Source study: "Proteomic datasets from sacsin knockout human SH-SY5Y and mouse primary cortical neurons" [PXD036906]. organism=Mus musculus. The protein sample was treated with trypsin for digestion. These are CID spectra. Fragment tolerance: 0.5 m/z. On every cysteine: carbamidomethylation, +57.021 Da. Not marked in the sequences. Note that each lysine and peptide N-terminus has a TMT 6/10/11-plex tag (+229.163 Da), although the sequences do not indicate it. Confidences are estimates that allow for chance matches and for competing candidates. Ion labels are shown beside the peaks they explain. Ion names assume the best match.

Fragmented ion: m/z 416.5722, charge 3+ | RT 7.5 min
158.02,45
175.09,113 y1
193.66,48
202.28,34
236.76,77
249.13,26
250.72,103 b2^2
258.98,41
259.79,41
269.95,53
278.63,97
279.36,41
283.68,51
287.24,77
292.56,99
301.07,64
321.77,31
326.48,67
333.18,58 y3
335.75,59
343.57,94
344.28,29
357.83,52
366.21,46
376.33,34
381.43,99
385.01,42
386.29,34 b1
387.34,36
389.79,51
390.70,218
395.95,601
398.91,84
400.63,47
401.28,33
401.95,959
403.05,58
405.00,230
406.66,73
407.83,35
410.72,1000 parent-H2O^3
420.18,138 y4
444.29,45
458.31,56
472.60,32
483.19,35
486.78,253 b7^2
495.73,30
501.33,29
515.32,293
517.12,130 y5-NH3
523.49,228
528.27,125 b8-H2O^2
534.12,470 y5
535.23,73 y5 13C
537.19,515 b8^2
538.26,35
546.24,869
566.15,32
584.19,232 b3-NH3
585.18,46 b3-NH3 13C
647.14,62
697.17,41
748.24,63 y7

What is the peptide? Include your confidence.
* RNTLNSGTR (prob. 99%)

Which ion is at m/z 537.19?
You are looking at b8^2 at m/z 537.19, which corresponds to the first 8 residues (RNTLNSGT), charge 2+.

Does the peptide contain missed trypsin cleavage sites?
Missed after R1; count 1.

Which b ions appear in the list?
b1, b2, b7 and b8.